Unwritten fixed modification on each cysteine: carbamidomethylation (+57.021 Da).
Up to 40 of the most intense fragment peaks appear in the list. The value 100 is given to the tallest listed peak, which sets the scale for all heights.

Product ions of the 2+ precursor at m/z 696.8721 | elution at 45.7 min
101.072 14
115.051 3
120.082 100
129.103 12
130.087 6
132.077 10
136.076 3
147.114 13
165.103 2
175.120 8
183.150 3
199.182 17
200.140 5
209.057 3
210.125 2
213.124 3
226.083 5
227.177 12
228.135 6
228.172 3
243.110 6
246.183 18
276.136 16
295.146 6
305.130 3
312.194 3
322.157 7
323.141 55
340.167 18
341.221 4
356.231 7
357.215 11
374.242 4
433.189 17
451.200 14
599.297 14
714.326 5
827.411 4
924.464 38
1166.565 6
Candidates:
- ILNQPLDNYFR (0.99)
Calculated monoisotopic mass: 1391.7197 Da
Explained intensity: 50%
Bond coverage: 7 of 10
Protein match: Thiamine pyrophosphokinase 1 (TPK1, Q9H3S4)
Organism: Homo sapiens
Measured neutral mass: 1391.730 Da
Residues the ladder does not order: N8-F10
Fragment matches: {"175.120": "y1", "599.297": "y4", "714.326": "y5", "827.411": "y6", "924.464": "y7", "1166.565": "y9", "227.177": "b2", "341.221": "b3", "199.182": "a2", "200.140": "internal LN-CO", "228.135": "internal LN", "243.110": "internal NQ", "101.072": "Imm-Q", "120.082": "Imm-F", "136.076": "Imm-Y"}

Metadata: This one is from Homo sapiens. Sample details: clinical group: histologically normal; time: adult; material: B cells; extract: basic reversed-phase peptide fractionation; method: basic reversed-phase fractionation, LTQ Orbitrap Velos; fraction: 08. The peptide ions were fragmented by HCD.